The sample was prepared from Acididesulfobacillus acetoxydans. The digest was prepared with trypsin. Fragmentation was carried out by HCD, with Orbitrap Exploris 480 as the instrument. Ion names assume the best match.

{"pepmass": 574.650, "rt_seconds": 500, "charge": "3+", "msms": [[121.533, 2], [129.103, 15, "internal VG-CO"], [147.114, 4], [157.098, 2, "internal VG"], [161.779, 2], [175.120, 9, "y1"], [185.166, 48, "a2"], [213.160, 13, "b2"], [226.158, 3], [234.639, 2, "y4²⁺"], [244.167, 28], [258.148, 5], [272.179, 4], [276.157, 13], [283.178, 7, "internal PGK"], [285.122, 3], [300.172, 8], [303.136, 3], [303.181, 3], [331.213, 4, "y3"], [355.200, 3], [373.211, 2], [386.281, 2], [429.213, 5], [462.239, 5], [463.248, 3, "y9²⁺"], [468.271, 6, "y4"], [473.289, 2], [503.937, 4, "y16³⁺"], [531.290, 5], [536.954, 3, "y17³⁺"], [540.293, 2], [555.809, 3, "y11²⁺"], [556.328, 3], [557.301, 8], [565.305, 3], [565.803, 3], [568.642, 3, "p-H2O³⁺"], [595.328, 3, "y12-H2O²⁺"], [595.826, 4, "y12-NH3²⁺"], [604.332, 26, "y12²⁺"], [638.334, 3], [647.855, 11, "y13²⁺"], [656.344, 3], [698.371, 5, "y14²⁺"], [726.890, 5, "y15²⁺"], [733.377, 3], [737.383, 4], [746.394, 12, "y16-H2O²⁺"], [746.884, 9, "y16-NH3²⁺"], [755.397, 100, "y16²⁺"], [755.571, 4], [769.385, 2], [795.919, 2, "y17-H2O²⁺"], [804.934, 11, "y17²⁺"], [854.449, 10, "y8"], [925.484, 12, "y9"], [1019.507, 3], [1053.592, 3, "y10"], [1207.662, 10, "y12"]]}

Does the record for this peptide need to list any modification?
No modification to report.

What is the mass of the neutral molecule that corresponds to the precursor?
Using (m/z − 1.00728) × 3, the mass is 1720.928 Da.

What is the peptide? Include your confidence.
LVGGTSPGKAGTEVHGVR
Posterior probability: 0.99